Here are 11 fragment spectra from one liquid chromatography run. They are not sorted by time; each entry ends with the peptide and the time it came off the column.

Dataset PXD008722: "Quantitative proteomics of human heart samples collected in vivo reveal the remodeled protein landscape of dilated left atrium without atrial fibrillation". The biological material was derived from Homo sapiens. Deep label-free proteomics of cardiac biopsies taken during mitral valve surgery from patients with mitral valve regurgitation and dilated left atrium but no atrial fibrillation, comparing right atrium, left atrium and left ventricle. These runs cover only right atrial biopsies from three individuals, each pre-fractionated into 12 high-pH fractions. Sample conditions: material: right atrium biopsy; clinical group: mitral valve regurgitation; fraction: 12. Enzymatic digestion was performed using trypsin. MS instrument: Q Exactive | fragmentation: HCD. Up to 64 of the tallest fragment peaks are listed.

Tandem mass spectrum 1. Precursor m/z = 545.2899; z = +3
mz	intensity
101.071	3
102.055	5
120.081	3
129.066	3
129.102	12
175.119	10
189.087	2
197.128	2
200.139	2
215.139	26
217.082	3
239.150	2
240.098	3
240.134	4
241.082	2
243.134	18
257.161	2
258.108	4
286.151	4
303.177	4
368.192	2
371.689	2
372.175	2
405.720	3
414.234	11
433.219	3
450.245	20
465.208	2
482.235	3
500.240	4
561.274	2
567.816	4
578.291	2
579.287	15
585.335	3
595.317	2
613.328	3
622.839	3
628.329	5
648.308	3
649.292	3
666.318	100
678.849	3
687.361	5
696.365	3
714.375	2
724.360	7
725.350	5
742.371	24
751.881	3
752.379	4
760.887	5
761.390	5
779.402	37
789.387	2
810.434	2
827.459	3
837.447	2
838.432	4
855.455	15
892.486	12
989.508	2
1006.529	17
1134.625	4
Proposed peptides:
  LEEQKNILSEFQR: 0.99
Matched peaks: 101.071 imm(Q) | 102.055 imm(E) | 120.081 imm(F) | 175.119 y1 | 189.087 int(SE-CO) | 215.139 a2 | 217.082 int(SE) | 240.098 int(EQ-H2O) | 243.134 b2 | 257.161 int(QK) | 258.108 int(EQ) | 286.151 y2-NH3 | 303.177 y2 | 371.689 b6++ | 372.175 b3 | 433.219 y3-NH3 | 450.245 y3 | 561.274 y4-H2O | 567.816 y9++ | 579.287 y4 | 622.839 y10-H2O++ | 628.329 b5 | 648.308 y5-H2O | 649.292 y5-NH3 | 666.318 y5 | 687.361 y11-H2O++ | 696.365 y11++ | 714.375 a6 | 724.360 b6-H2O | 725.350 b6-NH3 | 742.371 b6 | 751.881 y12-H2O++ | 752.379 y12-NH3++ | 760.887 y12++ | 761.390 y6-H2O | 779.402 y6 | 827.459 a7 | 837.447 b7-H2O | 838.432 b7-NH3 | 855.455 b7 | 892.486 y7 | 989.508 y8-NH3 | 1006.529 y8 | 1134.625 y9
Elution time: 40.9 minutes

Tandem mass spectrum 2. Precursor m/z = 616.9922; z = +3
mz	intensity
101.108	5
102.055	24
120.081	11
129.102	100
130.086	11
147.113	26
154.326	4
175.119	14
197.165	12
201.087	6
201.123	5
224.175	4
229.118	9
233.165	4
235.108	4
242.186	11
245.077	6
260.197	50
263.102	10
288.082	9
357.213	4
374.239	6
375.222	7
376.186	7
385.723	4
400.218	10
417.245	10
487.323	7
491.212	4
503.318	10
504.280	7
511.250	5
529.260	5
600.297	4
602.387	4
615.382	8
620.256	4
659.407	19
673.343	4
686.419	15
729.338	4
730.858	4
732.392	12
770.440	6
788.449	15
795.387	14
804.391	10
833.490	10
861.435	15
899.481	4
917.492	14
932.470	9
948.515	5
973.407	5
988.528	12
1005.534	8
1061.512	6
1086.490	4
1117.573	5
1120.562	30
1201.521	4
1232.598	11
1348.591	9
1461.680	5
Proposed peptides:
  KIFDIDEAEEGVKDLK: 0.99
Matched peaks: 101.108 a1 | 102.055 imm(E) | 120.081 imm(F) | 129.102 y1-H2O | 130.086 y1-NH3 | 147.113 y1 | 201.087 int(EA) | 201.123 int(DI-CO) | 224.175 b2-H2O | 229.118 int(DI) | 235.108 int(FD-CO) | 242.186 b2 | 245.077 int(DE) | 260.197 y2 | 263.102 int(FD) | 357.213 y3-H2O | 375.222 y3 | 376.186 int(IFD) | 385.723 y7-H2O++ | 400.218 int(GVKD) | 491.212 int(FDID) | 503.318 y4 | 504.280 b4 | 602.387 y5 | 659.407 y6 | 673.343 y12++ | 730.858 y13++ | 732.392 b6 | 770.440 y7-H2O | 788.449 y7 | 795.387 b14++ | 804.391 y14++ | 861.435 b7 | 899.481 y8-H2O | 917.492 y8 | 932.470 b8 | 988.528 y9 | 1061.512 b9 | 1117.573 y10 | 1232.598 y11
Elution time: 45.9 minutes

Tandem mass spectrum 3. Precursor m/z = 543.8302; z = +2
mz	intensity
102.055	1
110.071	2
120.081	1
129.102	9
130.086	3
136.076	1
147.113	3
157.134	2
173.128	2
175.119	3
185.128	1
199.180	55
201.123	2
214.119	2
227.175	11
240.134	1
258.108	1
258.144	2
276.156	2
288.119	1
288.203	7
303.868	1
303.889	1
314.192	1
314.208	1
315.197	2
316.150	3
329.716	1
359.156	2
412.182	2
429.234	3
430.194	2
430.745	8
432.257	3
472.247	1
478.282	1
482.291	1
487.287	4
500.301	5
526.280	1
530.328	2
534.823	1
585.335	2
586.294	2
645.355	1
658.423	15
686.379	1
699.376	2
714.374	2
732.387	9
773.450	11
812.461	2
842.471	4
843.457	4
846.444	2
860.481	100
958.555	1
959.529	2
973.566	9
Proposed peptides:
  LISDIIREK: 0.99
Matched peaks: 102.055 imm(E) | 129.102 y1-H2O | 130.086 y1-NH3 | 147.113 y1 | 173.128 int(IS-CO) | 199.180 a2 | 201.123 int(IS) | 227.175 b2 | 258.144 y2-H2O | 276.156 y2 | 314.208 b3 | 316.150 int(ISD) | 329.716 y5++ | 429.234 b4 | 430.745 y7++ | 432.257 y3 | 478.282 y8-H2O++ | 487.287 y8++ | 534.823 p-H2O++ | 658.423 y5 | 773.450 y6 | 842.471 y7-H2O | 843.457 y7-NH3 | 860.481 y7 | 973.566 y8
Elution time: 31.1 minutes

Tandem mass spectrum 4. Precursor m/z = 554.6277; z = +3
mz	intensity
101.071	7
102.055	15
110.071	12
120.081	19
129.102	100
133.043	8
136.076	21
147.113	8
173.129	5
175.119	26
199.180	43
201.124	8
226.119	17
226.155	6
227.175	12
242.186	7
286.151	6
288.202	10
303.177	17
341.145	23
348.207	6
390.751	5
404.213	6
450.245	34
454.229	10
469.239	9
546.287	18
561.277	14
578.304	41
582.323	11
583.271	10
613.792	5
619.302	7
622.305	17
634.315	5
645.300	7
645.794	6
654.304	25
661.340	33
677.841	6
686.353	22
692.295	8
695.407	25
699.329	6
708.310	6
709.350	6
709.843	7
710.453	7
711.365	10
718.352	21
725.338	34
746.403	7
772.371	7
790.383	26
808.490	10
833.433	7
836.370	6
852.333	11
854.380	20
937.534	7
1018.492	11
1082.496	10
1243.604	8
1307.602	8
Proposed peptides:
  LLKPQDLEM(+15.99)QFQR: 0.99
Matched peaks: 101.071 imm(Q) | 102.055 imm(E) | 120.081 imm(F) | 175.119 y1 | 199.180 a2 | 226.119 int(PQ) | 226.155 int(KP) | 227.175 b2 | 242.186 int(LK) | 286.151 y2-NH3 | 303.177 y2 | 341.145 int(PQD) | 348.207 b6++ | 450.245 y3 | 454.229 int(PQDL) | 469.239 int(KPQD) | 561.277 y4-NH3 | 578.304 y4 | 583.271 int(PQDLE) | 622.305 y10-CH4SO++ | 645.300 y10-H2O++ | 645.794 y10-NH3++ | 654.304 y10++ | 661.340 y5-CH4SO | 686.353 y11-CH4SO++ | 695.407 b6 | 708.310 y5-NH3 | 709.350 y11-H2O++ | 709.843 y11-NH3++ | 718.352 y11++ | 725.338 y5 | 790.383 y6-CH4SO | 808.490 b7 | 836.370 y6-H2O | 854.380 y6 | 937.534 b8 | 1018.492 y8-CH4SO | 1082.496 y8 | 1243.604 y10-CH4SO | 1307.602 y10
Elution time: 43.6 minutes

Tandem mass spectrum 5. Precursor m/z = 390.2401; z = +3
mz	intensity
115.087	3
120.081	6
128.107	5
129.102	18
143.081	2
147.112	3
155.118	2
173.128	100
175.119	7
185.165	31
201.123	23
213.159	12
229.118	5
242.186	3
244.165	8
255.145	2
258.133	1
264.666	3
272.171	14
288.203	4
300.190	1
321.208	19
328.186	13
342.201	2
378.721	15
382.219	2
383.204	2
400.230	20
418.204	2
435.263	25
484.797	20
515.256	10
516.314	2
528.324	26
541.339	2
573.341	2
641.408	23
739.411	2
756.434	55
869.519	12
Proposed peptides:
  SLVLDLKQPR: 0.99
Matched peaks: 173.128 a2 | 175.119 y1 | 185.165 int(LV-CO) | 201.123 b2 | 213.159 int(LV) | 229.118 int(LD) | 242.186 int(LK) | 255.145 y2-NH3 | 264.666 y4++ | 272.171 y2 | 300.190 b3 | 321.208 y5++ | 328.186 int(VLD) | 342.201 int(LDL) | 378.721 y6++ | 382.219 y3-H2O | 383.204 y3-NH3 | 400.230 y3 | 435.263 y7++ | 484.797 y8++ | 528.324 y4 | 541.339 y9++ | 641.408 y5 | 739.411 y6-NH3 | 756.434 y6 | 869.519 y7
Elution time: 32.8 minutes

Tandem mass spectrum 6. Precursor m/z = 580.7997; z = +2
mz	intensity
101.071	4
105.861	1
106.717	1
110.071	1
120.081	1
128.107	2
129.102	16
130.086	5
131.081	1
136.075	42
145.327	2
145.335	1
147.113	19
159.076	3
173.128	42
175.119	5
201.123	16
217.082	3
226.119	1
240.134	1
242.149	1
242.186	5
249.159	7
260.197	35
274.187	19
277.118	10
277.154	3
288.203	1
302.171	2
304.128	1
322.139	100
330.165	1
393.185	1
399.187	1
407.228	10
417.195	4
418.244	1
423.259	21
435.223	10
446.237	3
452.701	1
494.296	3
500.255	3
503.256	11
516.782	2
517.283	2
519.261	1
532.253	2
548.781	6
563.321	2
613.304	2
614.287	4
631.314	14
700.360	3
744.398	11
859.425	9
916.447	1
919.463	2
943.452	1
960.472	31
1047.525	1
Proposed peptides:
  TVTDIQGGDVR: 0.99
Matched peaks: 101.071 imm(Q) | 173.128 a2 | 175.119 y1 | 201.123 b2 | 274.187 y2 | 302.171 b3 | 330.165 int(TDI) | 399.187 b4-H2O | 417.195 b4 | 446.237 y4 | 503.256 y5 | 613.304 y6-H2O | 614.287 y6-NH3 | 631.314 y6 | 744.398 y7 | 859.425 y8 | 943.452 y9-NH3 | 960.472 y9
Elution time: 19.9 minutes

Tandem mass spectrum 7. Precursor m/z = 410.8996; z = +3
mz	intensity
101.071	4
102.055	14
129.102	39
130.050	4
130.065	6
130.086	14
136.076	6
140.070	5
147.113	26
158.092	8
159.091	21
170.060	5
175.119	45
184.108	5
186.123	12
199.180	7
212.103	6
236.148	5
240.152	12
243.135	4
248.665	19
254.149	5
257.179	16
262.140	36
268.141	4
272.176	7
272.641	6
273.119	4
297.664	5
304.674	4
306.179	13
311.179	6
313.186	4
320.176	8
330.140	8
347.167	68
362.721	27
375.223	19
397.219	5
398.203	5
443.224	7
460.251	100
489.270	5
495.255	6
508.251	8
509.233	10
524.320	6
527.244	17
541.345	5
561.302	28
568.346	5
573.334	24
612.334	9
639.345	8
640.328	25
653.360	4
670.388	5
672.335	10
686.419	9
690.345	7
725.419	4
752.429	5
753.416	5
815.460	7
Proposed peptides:
  KKGNLEWLDK: 0.99
Matched peaks: 102.055 imm(E) | 129.102 b2++ | 130.086 y1-NH3 | 147.113 y1 | 159.091 imm(W) | 262.140 y2 | 272.641 y4-NH3++ | 375.223 y3 | 524.320 b5-NH3 | 541.345 b5 | 561.302 y4 | 653.360 b6-NH3 | 670.388 b6 | 672.335 y5-H2O | 690.345 y5
Elution time: 20.7 minutes

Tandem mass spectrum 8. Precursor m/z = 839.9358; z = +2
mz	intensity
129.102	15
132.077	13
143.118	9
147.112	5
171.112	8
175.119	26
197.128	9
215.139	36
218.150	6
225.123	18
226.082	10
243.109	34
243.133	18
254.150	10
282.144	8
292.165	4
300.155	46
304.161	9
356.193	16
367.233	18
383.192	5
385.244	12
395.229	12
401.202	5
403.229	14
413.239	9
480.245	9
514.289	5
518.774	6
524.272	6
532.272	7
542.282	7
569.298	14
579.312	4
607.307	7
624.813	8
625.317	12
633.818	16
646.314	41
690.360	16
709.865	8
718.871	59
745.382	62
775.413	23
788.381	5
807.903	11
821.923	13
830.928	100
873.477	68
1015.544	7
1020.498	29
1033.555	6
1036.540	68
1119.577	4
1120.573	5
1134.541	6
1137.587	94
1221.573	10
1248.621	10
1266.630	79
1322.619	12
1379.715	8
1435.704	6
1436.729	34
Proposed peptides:
  ELGLETYKVNEVER: 0.99
Matched peaks: 143.118 int(LG-CO) | 171.112 int(LG) | 175.119 y1 | 215.139 a2 | 225.123 b2-H2O | 243.133 b2 | 282.144 b3-H2O | 292.165 int(YK) | 300.155 b3 | 304.161 y2 | 385.244 a4 | 395.229 b4-H2O | 401.202 int(GLET) | 403.229 y3 | 413.239 b4 | 514.289 a5 | 518.774 y8++ | 524.272 b5-H2O | 532.272 y4 | 542.282 b5 | 569.298 y9++ | 624.813 y10-H2O++ | 625.317 b6-H2O | 633.818 y10++ | 646.314 y5 | 690.360 y11++ | 709.865 y12-H2O++ | 718.871 y12++ | 745.382 y6 | 775.413 y13++ | 788.381 b7-H2O | 830.928 p-H2O++ | 873.477 y7 | 1015.544 b9-H2O | 1033.555 b9 | 1036.540 y8 | 1119.577 y9-H2O | 1120.573 y9-H2O isotope | 1137.587 y9 | 1248.621 y10-H2O | 1266.630 y10 | 1379.715 y11 | 1436.729 y12
Elution time: 36.4 minutes

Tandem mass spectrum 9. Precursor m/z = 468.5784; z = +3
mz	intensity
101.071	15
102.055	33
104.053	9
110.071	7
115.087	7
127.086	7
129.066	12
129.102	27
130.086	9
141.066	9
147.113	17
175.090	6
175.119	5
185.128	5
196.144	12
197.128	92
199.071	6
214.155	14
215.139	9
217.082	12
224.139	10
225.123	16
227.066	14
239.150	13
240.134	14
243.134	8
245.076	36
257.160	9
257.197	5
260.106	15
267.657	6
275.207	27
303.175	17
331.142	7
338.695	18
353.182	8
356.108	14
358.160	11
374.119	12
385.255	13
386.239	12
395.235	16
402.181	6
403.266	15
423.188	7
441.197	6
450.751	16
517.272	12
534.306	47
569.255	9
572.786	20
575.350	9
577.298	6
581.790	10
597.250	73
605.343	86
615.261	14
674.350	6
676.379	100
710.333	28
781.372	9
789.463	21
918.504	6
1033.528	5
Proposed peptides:
  QLEDELAAMQKK: 0.99
Matched peaks: 101.071 a1 | 102.055 imm(E) | 104.053 imm(M) | 129.102 y1-H2O | 130.086 y1-NH3 | 147.113 y1 | 185.128 int(LA) | 214.155 a2 | 215.139 int(LE-CO) | 217.082 int(ED-CO) | 224.139 b2-H2O | 225.123 b2-NH3 | 227.066 int(ED-H2O) | 243.134 int(LE) | 245.076 int(ED) | 257.160 int(QK) | 257.197 y2-H2O | 260.106 int(MQ) | 267.657 y4++ | 275.207 y2 | 303.175 y5++ | 331.142 int(AMQ) | 338.695 y6++ | 353.182 b3-H2O | 356.108 int(EDE-H2O) | 358.160 int(LED) | 374.119 int(EDE) | 385.255 y3-H2O | 386.239 y3-NH3 | 395.235 y7++ | 402.181 int(AAMQ) | 403.266 y3 | 450.751 y8-H2O++ | 517.272 y9++ | 534.306 y4 | 572.786 y10-H2O++ | 581.790 y10++ | 597.250 b5-H2O | 605.343 y5 | 615.261 b5 | 676.379 y6 | 710.333 b6-H2O | 781.372 b7-H2O | 789.463 y7 | 918.504 y8 | 1033.528 y9
Elution time: 32.6 minutes

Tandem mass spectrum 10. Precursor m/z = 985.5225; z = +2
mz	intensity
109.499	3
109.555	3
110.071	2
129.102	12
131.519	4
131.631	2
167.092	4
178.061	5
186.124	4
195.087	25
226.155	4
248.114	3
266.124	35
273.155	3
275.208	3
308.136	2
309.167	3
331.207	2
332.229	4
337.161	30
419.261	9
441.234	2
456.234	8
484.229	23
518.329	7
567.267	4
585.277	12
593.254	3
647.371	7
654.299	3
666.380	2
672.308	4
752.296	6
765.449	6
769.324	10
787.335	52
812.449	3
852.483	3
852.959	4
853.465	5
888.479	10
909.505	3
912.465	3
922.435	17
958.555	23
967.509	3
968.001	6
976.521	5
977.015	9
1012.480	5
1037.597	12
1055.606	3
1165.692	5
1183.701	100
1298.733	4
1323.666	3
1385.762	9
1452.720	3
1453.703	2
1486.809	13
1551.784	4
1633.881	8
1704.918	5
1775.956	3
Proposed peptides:
  GHAAFTSDPKPTIEVSGKK: 0.99
Matched peaks: 110.071 imm(H) | 129.102 y1-H2O | 167.092 a2 | 186.124 int(GK) | 195.087 b2 | 226.155 int(PK) | 248.114 b3-H2O | 266.124 b3 | 273.155 int(SGK) | 275.208 y2 | 309.167 a4 | 332.229 y3 | 337.161 b4 | 419.261 y4 | 441.234 int(PTIE) | 456.234 a5 | 484.229 b5 | 518.329 y5 | 567.267 b6-H2O | 585.277 b6 | 647.371 y6 | 654.299 b7-H2O | 666.380 int(PKPTIE) | 672.308 b7 | 769.324 b8-H2O | 787.335 b8 | 852.959 y16++ | 853.465 y16++ isotope | 888.479 y17++ | 912.465 b18++ | 958.555 y9 | 976.521 p-H2O++ | 977.015 p-NH3++ | 1012.480 b10 | 1165.692 y11-H2O | 1183.701 y11 | 1298.733 y12 | 1323.666 b13 | 1385.762 y13 | 1452.720 b14 | 1486.809 y14 | 1551.784 b15 | 1633.881 y15 | 1704.918 y16 | 1775.956 y17
Elution time: 20.0 minutes

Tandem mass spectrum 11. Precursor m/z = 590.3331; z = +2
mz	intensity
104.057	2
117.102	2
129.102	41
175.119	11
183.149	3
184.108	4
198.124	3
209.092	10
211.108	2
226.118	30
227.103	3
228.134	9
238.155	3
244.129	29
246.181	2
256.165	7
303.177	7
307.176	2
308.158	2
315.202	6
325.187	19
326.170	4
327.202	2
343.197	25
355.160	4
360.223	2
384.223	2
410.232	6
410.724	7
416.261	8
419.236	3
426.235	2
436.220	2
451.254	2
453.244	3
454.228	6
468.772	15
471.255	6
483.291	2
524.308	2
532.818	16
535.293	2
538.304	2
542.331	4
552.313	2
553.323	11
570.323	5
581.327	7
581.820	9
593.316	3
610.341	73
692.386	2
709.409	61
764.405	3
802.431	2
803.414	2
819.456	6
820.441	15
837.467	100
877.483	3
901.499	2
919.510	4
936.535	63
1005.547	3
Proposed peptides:
  DKVQVGHLQR: 0.99
Matched peaks: 175.119 y1 | 226.118 b2-H2O | 227.103 b2-NH3 | 228.134 int(VQ) | 244.129 b2 | 303.177 y2 | 315.202 a3 | 325.187 b3-H2O | 326.170 b3-NH3 | 327.202 int(VQV) | 343.197 b3 | 384.223 int(VQVG) | 410.724 y7-NH3++ | 416.261 y3 | 419.236 y7++ | 453.244 b4-H2O | 454.228 b4-NH3 | 468.772 y8++ | 471.255 b4 | 524.308 y9-NH3++ | 532.818 y9++ | 542.331 a5 | 552.313 b5-H2O | 553.323 y4 | 570.323 b5 | 581.327 p-H2O++ | 581.820 p-NH3++ | 593.316 y5-NH3 | 610.341 y5 | 692.386 y6-NH3 | 709.409 y6 | 764.405 b7 | 820.441 y7-NH3 | 837.467 y7 | 877.483 b8 | 919.510 y8-NH3 | 936.535 y8 | 1005.547 b9
Elution time: 11.6 minutes